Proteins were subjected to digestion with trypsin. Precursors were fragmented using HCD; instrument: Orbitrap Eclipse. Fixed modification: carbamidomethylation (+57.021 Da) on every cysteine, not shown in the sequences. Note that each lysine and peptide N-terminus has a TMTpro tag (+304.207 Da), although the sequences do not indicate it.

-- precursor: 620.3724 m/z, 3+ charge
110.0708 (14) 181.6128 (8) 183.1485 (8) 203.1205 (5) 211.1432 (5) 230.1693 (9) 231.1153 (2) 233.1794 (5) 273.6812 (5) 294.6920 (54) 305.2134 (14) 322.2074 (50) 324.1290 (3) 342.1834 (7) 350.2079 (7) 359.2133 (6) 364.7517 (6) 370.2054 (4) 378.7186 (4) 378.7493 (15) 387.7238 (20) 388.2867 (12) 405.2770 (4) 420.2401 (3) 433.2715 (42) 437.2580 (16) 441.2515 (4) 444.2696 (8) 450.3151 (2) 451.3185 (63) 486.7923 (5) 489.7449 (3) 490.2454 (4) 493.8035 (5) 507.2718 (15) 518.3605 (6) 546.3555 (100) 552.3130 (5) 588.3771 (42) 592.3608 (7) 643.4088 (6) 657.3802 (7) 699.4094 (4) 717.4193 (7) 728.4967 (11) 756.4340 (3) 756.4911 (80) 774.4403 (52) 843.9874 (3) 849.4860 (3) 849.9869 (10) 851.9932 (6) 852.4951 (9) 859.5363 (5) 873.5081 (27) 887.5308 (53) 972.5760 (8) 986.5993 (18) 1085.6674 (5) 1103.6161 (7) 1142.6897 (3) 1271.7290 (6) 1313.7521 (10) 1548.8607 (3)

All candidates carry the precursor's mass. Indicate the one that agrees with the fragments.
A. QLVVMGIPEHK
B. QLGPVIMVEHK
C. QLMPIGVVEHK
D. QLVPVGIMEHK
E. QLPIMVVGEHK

E
The b and y ion matches total 11 for A, 11 for B, 16 for C, 11 for D and 24 for E.

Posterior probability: 99%
Labelled peaks:
y1	451.3185
y2	588.3771
y2 2+	294.6920
y3	717.4193
y3 2+	359.2133
y4	774.4403
y4 2+	387.7238
y5	873.5081
y5 2+	437.2580
y6	972.5760
y6 2+	486.7923
y7	1103.6161
y7 2+	552.3130
y9	1313.7521
y9 2+	657.3802
b1	433.2715
b2	546.3555
b3	643.4088
b4	756.4911
b5	887.5308
b6	986.5993
b7	1085.6674
b8	1142.6897
b9	1271.7290
y3-H2O	699.4094
y3-H2O 2+	350.2079
y4-H2O	756.4340
y4-H2O 2+	378.7186
a1	405.2770
a2	518.3605
a4	728.4967
a5	859.5363
int LP-CO	183.1485
int MV-CO	203.1205
int LP	211.1432
int MV	231.1153
int GEH	324.1290
int PIM	342.1834
int PIMV	441.2515
imm. H	110.0708
tag ion	305.2134